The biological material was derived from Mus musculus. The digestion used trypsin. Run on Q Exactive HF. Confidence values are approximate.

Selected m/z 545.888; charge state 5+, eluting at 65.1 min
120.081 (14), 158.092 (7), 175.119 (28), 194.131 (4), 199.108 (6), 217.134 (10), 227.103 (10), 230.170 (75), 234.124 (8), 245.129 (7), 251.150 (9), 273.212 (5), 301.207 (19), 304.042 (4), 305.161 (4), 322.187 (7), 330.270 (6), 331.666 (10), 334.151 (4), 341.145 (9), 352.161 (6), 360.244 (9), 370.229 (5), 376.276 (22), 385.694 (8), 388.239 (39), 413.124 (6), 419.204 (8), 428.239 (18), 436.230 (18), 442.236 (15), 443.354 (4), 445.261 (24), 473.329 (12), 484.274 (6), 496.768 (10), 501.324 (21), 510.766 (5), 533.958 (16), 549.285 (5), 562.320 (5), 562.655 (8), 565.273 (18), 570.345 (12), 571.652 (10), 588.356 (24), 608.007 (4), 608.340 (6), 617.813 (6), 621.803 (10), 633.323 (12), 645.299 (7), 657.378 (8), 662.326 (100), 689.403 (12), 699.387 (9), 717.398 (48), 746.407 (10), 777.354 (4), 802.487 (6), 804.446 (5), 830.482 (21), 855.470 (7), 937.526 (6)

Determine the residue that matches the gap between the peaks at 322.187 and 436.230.
Gap 114.043: asparagine (N), residue mass 114.043.

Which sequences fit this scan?
1. [+229.1629]-ASLSELHC[+57.0215]DK[+229.1629]LHVDPENFR (0.99)

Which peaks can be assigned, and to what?
120.081 imm F, 158.092 y1-NH3, 175.119 y1, 199.108 internal-PE-CO, 227.103 internal-PE, 230.170 intact tag, 251.150 internal-LH, 273.212 a1, 301.207 b1, 305.161 y2-NH3, 322.187 y2, 331.666 y5^2, 341.145 internal-PEN, 352.161 internal-HVD, 360.244 a2, 370.229 b2-H2O, 388.239 b2, 413.124 internal-HC[+57.0215]D, 419.204 y3-NH3, 436.230 y3, 473.329 a3, 484.274 b7^2, 501.324 b3, 533.958 b10^3, 565.273 y4, 570.345 b4-H2O, 571.652 b11^3, 588.356 b4, 621.803 b9^2, 633.323 internal-C[+57.0215]DK[+229.1629], 645.299 y5-NH3, 662.326 y5, 689.403 a5, 699.387 b5-H2O, 717.398 b5, 746.407 internal-C[+57.0215]DK[+229.1629]L, 777.354 y6, 802.487 a6, 830.482 b6

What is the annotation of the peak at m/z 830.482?
That peak, m/z 830.482, is b6: the first 6 residues (ASLSEL), charge 1+.

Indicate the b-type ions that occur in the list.
b1, b2, b3, b4, b5, b6, b7, b9, b10 and b11.

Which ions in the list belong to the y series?
y1, y2, y3, y4, y5 and y6.

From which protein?
Hemoglobin subunit beta-2 (Hbb-b2, P02089), residues 87 to 105; the same sequence is also encoded elsewhere (other genes: 6).